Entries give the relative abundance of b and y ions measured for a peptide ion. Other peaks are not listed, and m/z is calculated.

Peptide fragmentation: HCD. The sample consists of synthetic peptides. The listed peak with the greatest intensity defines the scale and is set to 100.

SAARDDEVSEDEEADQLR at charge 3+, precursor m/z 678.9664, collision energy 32
159.076	8	b2
175.119	30	y1
288.203	14	y2
373.159	5	b7^2
386.215	4	b4
416.262	28	y3
422.693	4	b8^2
466.209	9	b9^2
531.289	47	y4
588.244	4	b11^2
602.326	81	y5
616.269	18	b6
731.368	57	y6
745.311	100	b7
844.380	76	b8
860.411	34	y7
931.412	32	b9
975.438	58	y8
1060.454	17	b10
1104.480	12	y9
1175.481	17	b11
1191.512	19	y10
1304.524	9	b12

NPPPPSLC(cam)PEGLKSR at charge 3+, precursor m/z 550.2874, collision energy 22
212.103	11	b2
280.679	1	y5^2
309.156	5	b3
393.727	2	y7^2
473.742	2	y8^2
622.327	6	y11^2
670.853	28	y12^2
719.380	100	y13^2
786.447	5	y7

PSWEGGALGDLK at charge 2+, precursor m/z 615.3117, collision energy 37
147.113	72	y1
185.092	69	b2
260.197	97	y2
371.171	16	b3
375.224	18	y3
432.245	57	y4
500.214	13	b4
545.329	44	y5
616.366	13	y6
673.388	20	y7
685.294	5	b7
730.409	100	y8
859.452	56	y9
970.427	6	b10
1045.531	29	y10
1132.563	40	y11

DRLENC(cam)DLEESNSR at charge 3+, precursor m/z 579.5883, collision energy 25
175.119	7	y1
262.151	8	y2
272.135	8	b2
296.638	2	y5^2
314.656	11	b5^2
361.159	4	y6^2
376.194	11	y3
385.219	6	b3
394.671	11	b6^2
417.701	7	y7^2
452.185	28	b7^2
463.226	47	y4
508.727	13	b8^2
514.262	19	b4
555.230	4	y9^2
592.269	100	y5
628.305	24	b5
721.311	93	y6
788.336	8	b6
834.395	18	y7
903.362	64	b7
949.422	7	y8
1016.447	21	b8
1145.489	8	b9

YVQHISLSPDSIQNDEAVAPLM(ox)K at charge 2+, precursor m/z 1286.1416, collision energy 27
263.139	2	b2
294.148	11	y2
391.198	4	b3
504.285	100	y4
528.257	35	b4
575.322	59	y5
641.341	63	b5
674.391	8	y6
728.373	16	b6
745.428	9	y7
841.457	26	b7
874.470	10	y8
928.489	45	b8
1091.046	15	y20^2
1103.540	6	y10
1140.568	18	b10
1155.076	5	y21^2
1227.600	4	b11
1231.599	11	y11
1340.684	7	b12
1344.683	4	y12
1431.715	12	y13
1468.743	5	b13
1643.795	31	y15
1697.813	8	b15
1730.827	24	y16
1843.911	3	y17
1897.893	4	b17
1930.943	22	y18
1996.961	14	b18

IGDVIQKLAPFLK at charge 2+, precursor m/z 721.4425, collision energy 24
147.113	23	y1
260.197	22	y2
286.140	22	b3
385.208	52	b4
407.265	2	y3
498.292	29	b5
504.318	100	y4
518.313	4	b10^2
529.342	9	y9^2
575.355	44	y5
578.876	57	y10^2
591.848	9	b11^2
626.351	22	b6
636.390	21	y11^2
648.390	11	b12^2
664.900	41	y12^2
688.439	44	y6
754.446	17	b7
816.534	39	y7
867.530	26	b8
938.567	67	b9
944.593	57	y8
1057.677	42	y9
1182.688	16	b11
1271.772	1	y11
1295.772	20	b12

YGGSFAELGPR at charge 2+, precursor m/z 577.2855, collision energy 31
175.119	6	y1
221.092	46	b2
272.172	7	y2
278.114	18	b3
329.193	34	y3
365.146	7	b4
395.216	2	y7^2
442.277	33	y4
571.320	33	y5
642.357	77	y6
789.425	57	y7
876.457	28	y8
933.479	60	y9
990.500	100	y10

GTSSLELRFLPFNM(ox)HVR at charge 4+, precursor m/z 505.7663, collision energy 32
159.076	69	b2
175.119	52	y1
274.187	31	y2
279.644	8	y4^2
336.666	11	y5^2
411.246	51	y3
458.727	100	y7^2
482.599	37	y11^3
525.614	14	y12^3
558.282	27	y4
563.308	41	y13^3
592.319	51	y14^3
621.330	35	y15^3
666.853	47	y10^2
672.325	61	y5
723.395	32	y11^2
787.917	74	y12^2
819.393	16	y6
844.452	32	b8
844.459	32	y13^2
916.446	45	y7

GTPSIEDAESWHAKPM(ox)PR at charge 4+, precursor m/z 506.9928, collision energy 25
159.076	16	b2
175.119	1	y1
284.822	2	y7^3
375.859	7	y9^3
426.729	11	y7^2
442.552	7	y11^3
480.894	3	y12^3
516.260	5	y4
519.769	4	y8^2
523.909	5	y13^3
561.603	11	y14^3
563.285	12	y9^2
590.614	9	y15^3
622.965	100	y16^3
627.806	9	y10^2
663.325	7	y11^2
715.392	2	y6
720.838	25	y12^2
785.359	31	y13^2
841.901	8	y14^2
885.417	10	y15^2

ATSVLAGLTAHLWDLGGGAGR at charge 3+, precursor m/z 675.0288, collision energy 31
173.092	14	b2
175.119	5	y1
260.124	5	b3
359.193	11	b4
417.220	3	y5
474.242	12	y6
569.791	21	y11^2
587.326	26	y7
605.310	5	y12^2
655.834	19	y13^2
702.353	18	y8
712.376	5	y14^2
740.886	72	y15^2
776.405	98	y16^2
832.947	100	y17^2
882.481	14	y18^2
888.432	55	y9
925.997	33	y19^2
1001.516	36	y10
1138.575	24	y11
1209.612	14	y12
1310.660	13	y13

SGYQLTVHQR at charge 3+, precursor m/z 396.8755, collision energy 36
145.061	23	b2
175.119	49	y1
220.622	37	y3^2
270.156	10	y4^2
303.178	48	y2
308.124	3	b3
320.680	10	y5^2
377.222	4	y6^2
436.183	2	b4
440.236	98	y3
539.305	49	y4
640.353	100	y5
753.437	47	y6
881.495	12	y7

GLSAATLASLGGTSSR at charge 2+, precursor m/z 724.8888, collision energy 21
171.113	9	b2
175.119	4	y1
258.145	6	b3
262.151	6	y2
329.182	31	b4
349.183	11	y3
450.231	8	y4
501.267	18	b6
507.252	36	y5
564.274	100	y6
614.351	26	b7
639.836	15	y14^2
677.358	32	y7
685.388	29	b8
764.390	80	y8
772.420	14	b9
835.427	93	y9
885.504	11	b10
942.525	8	b11
948.511	35	y10
1049.559	40	y11
1120.596	16	y12
1278.665	3	y14

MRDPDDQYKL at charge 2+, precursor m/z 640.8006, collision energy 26
260.197	27	y2
403.176	12	b3
423.260	8	y3
511.206	5	b8^2
575.253	8	b9^2
615.255	15	b5
666.346	11	y5
730.282	24	b6
858.341	35	b7
878.425	12	y7
1021.404	100	b8